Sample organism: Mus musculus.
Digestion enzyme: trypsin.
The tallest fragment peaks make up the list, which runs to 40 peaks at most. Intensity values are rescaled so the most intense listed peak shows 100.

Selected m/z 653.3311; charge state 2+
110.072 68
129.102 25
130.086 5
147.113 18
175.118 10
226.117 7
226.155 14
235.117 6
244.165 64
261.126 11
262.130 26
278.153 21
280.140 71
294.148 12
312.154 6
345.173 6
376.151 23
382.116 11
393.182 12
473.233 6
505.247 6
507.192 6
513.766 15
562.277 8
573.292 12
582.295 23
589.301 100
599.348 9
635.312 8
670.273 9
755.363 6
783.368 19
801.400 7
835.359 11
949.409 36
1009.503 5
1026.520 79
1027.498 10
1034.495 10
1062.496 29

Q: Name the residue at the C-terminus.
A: Lysine [K].

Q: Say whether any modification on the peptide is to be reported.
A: No reportable modification.

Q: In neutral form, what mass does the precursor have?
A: It comes to 1304.648 Da, via (m/z − 1.00728) × 2.

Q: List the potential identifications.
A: AAHPQSDGANLPK
Confidence: firm, 99%

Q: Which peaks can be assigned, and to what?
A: 110.07 is imm. H, 129.10 is y1-18, 130.09 is y1-17, 147.11 is y1, 226.12 is int. PQ, 226.16 is y2-18, 235.12 is int. HP, 244.17 is y2, 262.13 is b3-18, 280.14 is b3, 505.25 is b5, 513.77 is y10^2+, 573.29 is y11-18^2+, 582.30 is y11^2+, 599.35 is y6, 801.40 is y8, 835.36 is b9, 949.41 is b10, 1009.50 is y10-17, 1026.52 is y10, 1034.50 is a11, 1062.50 is b11